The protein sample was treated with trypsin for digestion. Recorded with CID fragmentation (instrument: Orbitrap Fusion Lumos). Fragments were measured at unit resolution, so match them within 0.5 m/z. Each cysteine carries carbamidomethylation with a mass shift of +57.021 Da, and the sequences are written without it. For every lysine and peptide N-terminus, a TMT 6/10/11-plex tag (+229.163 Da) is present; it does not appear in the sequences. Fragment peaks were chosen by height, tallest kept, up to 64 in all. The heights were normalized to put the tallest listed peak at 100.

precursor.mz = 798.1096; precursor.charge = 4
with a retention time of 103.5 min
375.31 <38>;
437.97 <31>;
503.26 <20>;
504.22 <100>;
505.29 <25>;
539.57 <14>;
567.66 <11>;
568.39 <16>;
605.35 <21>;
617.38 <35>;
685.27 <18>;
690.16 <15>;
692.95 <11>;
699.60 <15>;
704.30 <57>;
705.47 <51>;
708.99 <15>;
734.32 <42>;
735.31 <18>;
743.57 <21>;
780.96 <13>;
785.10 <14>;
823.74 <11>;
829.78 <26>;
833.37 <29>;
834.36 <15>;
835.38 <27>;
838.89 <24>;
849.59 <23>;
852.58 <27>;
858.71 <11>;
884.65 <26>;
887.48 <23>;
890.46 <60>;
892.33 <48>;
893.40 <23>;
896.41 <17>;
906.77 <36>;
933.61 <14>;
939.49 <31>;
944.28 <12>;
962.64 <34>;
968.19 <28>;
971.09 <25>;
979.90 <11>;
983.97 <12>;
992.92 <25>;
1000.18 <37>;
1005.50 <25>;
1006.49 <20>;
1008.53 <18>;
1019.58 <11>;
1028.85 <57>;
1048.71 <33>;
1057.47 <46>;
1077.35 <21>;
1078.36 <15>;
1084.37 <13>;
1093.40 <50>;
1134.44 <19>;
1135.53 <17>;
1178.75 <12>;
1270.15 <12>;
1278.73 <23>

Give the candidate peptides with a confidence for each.
DLFETGLEDENNS(+79.97)PLEDEESLESIR
Match confidence: 99%
Next best: none in contention

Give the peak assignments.
504.22 y4+, 1028.85 y17++, 704.30 y6+, 1093.40 y18++, 892.33 b6+, 734.32 b4+, 375.31 y3+, 906.77 y15++, 617.38 y5+, 833.37 y7+, 835.38 b5+, 971.09 y16++, 992.92 b15++, 1005.50 b7+, 505.29 y4+ isotope, 849.59 y14++, 887.48 b13++, 893.40 b6+ isotope, 1077.35 y9+, 605.35 b3+, 1006.49 b7+ isotope, 1134.44 b8+, 735.31 b4+ isotope, 708.99 y12++, 1078.36 y9+ isotope, 834.36 y7+ isotope

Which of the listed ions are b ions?
b3, b4, b5, b6, b7, b8, b13 and b15.

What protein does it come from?
Claspin (CLSPN, Q9HAW4), residues 213 to 237.

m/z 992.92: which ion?
The peak at m/z 992.92 is assigned to b15++, which represents the first 15 residues (DLFETGLEDENNSPL), charge 2+.